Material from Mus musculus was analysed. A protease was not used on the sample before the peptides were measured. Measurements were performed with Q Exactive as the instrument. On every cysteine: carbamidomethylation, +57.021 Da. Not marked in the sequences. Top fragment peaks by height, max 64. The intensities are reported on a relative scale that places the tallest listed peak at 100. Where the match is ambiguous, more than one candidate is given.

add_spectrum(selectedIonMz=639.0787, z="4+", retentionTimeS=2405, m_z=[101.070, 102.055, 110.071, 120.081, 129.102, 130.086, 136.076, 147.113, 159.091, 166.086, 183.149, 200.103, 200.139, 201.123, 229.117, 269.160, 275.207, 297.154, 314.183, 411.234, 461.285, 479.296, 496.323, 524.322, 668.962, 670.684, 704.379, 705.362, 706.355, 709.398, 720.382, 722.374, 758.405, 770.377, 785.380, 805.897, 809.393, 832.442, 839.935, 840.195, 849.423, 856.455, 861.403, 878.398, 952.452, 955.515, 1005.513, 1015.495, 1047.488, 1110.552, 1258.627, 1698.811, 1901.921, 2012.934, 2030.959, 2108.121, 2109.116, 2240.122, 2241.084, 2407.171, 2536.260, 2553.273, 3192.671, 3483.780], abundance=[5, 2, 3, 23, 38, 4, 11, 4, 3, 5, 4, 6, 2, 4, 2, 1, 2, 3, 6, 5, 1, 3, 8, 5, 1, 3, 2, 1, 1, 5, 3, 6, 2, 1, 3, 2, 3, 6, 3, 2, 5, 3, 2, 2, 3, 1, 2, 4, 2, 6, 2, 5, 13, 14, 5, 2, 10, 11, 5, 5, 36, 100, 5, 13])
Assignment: KANPIQGFSAKWDYDKNEWKK (confidence 0.99)
PTMs: none
Calculated monoisotopic mass: 2552.2812 Da
Matched intensity: 68%
Cleavages seen: 15 of 20
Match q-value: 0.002
Measured neutral mass: 2552.286 Da
Order not shown by the fragments: K1-A2, K11-D13, Y14-D15, N17-E18
Labelled peaks: 147.11 = y1; 275.21 = y2; 461.29 = y3; 704.38 = y5; 1110.55 = y8; 770.38 = y11^2; 805.90 = y12^2; 849.42 = y13^2; 1901.92 = y15; 1015.50 = y16^2; 2240.12 = y18; 785.38 = y19^3; 200.14 = b2; 314.18 = b3; 411.23 = b4; 524.32 = b5; 709.40 = b7; 856.46 = b8; 722.37 = b13^2; 861.40 = b15^2; 2407.17 = b20; 129.10 = y1-H2O; 130.09 = y1-NH3; 2012.93 = y16-NH3; 297.15 = b3-NH3; 496.32 = a5; 2553.27 = parent; 101.07 = imm Q; 102.06 = imm E; 120.08 = imm F; 136.08 = imm Y; 159.09 = imm W